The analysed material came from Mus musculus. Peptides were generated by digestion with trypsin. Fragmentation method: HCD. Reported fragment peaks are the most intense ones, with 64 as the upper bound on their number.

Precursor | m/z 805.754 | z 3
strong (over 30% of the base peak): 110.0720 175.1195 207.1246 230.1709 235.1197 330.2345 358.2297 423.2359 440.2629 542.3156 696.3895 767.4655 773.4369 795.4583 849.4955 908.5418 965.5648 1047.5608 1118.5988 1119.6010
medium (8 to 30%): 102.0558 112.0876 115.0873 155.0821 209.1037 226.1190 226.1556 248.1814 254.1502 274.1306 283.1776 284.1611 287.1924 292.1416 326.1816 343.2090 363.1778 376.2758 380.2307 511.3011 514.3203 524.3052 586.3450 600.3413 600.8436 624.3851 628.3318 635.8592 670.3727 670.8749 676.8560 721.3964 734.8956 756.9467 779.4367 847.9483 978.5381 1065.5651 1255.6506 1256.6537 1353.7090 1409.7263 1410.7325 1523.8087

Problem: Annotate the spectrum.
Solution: 440.2629 (y4), 849.4955 (y8), 110.0720 (imm H), 696.3895 (b6), 795.4583 (b7), 542.3156 (b4), 358.2297 (b2), 230.1709 (cleaved tag), 423.2359 (y4-17), 767.4655 (a7), 175.1195 (y1), 965.5648 (b9), 1119.6010 (y11-98 isotope), 1118.5988 (y11-98), 207.1246 (PH-28 internal), 908.5418 (b8), 330.2345 (a2), 235.1197 (PH internal), 1047.5608 (y10-98), 600.8436 (b11^2 isotope), 511.3011 (y5), 600.3413 (b11^2), 226.1190 (PQ internal), 155.0821 (PG internal), 1410.7325 (y14-98 isotope), 287.1924 (b1), 734.8956 (b14-98^2), 670.8749 (b13-98^2 isotope), 209.1037 (HA internal), 524.3052 (b4-18), 670.3727 (b13-98^2), 292.1416 (GPH internal), 326.1816 (y3-17), 1409.7263 (y14-98), 624.3851 (y6), 254.1502 (PGV internal), 978.5381 (y9), 1256.6537 (y12-98 isotope), 628.3318 (y12-98^2), 1255.6506 (y12-98), 112.0876 (imm R-17), 514.3203 (a4), 635.8592 (b12^2), 676.8560 (y13-98^2), 363.1778 (GPHA internal), 343.2090 (y3), 102.0558 (imm E)

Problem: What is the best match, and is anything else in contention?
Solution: (tmt)-GAPSPGVLGPHAS(ph)EPQLAPPAR
Reliability: 99%
Other possibilities: n/a

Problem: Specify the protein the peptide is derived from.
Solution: Serine/threonine-protein kinase PAK 4 (Pak4, Q8BTW9), residues 254 to 275.

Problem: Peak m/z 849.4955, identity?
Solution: Ion: y8. m/z: 849.4955. Corresponds to the last 8 residues (PQLAPPAR), charge 1+.